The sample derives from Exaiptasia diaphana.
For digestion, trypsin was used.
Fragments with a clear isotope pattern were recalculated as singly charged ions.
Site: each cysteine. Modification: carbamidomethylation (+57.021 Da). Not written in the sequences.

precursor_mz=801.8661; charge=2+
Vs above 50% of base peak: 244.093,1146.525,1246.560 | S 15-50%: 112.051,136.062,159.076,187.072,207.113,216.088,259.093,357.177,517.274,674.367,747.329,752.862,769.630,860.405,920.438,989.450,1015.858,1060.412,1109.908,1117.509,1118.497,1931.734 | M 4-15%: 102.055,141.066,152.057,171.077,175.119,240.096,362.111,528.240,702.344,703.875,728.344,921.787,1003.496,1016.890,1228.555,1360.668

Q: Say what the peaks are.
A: [(102.06, "imm. E"), (175.12, "y1"), (244.09, "b2"), (357.18, "b3"), (517.27, "y4"), (747.33, "y6"), (860.41, "y7"), (989.45, "y8"), (1117.51, "y9"), (1228.56, "y10-H2O"), (1246.56, "y10")]

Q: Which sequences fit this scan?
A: NELEQELDDLNDR
Assignment confidence: firm

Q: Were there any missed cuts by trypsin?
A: There are none.

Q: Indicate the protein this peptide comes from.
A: Myosin heavy chain (A0A913XA98), residues 1123 to 1135 (not unique: other genes encoding it, 1).

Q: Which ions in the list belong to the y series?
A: y1, y4, y6, y7, y8, y9 and y10.